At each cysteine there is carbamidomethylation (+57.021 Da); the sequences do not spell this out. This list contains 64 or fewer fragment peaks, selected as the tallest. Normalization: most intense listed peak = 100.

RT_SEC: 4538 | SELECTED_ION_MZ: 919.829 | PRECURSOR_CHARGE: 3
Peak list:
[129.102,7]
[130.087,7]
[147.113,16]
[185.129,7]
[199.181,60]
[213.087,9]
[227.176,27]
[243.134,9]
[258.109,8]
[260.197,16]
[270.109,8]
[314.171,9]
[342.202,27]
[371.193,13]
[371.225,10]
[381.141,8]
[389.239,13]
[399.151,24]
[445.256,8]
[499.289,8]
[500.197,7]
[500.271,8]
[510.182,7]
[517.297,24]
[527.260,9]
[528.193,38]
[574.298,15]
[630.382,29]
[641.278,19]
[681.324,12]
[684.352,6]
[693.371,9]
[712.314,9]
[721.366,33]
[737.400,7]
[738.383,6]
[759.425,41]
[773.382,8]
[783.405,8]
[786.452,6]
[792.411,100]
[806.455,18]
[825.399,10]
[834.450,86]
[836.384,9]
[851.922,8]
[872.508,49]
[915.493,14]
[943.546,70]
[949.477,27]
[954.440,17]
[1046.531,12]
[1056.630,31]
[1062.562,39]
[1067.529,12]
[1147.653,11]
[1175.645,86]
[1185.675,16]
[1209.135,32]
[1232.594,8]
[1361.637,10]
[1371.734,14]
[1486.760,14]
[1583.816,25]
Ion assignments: 1175.65 (b(10)+) | 943.55 (y(8)+) | 199.18 (a(2)+) | 872.51 (y(7)+) | 759.43 (y(6)+) | 1062.56 (b(9)+) | 721.37 (internal PPLHEF) | 1056.63 (y(9)+) | 630.38 (y(5)+) | 227.18 (b(2)+) | 342.20 (b(3)+) | 517.30 (y(4)+) | 260.20 (y(2)+) | 147.11 (y(1)+) | 1185.68 (y(10)+) | 574.30 (internal PPLHE) | 1371.73 (y(12)+) | 915.49 (b(8)+) | 389.24 (y(3)+) | 371.19 (internal EIQ) | 1046.53 (y(18)-NH3++) | 1147.65 (a(10)+) | 371.23 (y(3)-H2O+) | 243.13 (internal EL) | 213.09 (internal DP) | 314.17 (internal ELA) | 527.26 (internal LHEF) | 445.26 (internal PPLH) | 783.41 (y(14)-NH3++) | 500.27 (y(4)-NH3+) | 258.11 (internal QE) | 499.29 (y(4)-H2O+) | 185.13 (internal LA) | 130.09 (y(1)-NH3+) | 737.40 (internal PLHEFL) | 129.10 (y(1)-H2O+) | 786.45 (b(7)+)
Matches:
1. LLDPPLHEFLPNGEELALEIQELK	99%
Modifications: none | Chemical formula: C127H201N29O39 | Calculated monoisotopic mass: 2756.4636 Da | Intensity explained: 59% | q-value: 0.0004 | Source protein: Pyruvate, phosphate dikinase (GQ588_03370, A0A857DGC1) | Position in protein: 617-640 | Species: Dehalobacter restrictus | Observed mass: 2756.465 Da | Residues the ladder does not order: P4-H7, P11-N12, G13-E14

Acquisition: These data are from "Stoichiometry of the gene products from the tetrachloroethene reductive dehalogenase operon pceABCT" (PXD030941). Origin (species): Dehalobacter restrictus. Cell-free extracts and soluble and membrane fractions from cultures grown on H2 with tetrachloroethene were analysed by discovery shotgun proteomics. These runs guided peptide selection for a targeted, heavy-peptide quantification. The digestion used trypsin. Spectra were recorded on Orbitrap Exploris 480 using HCD fragmentation.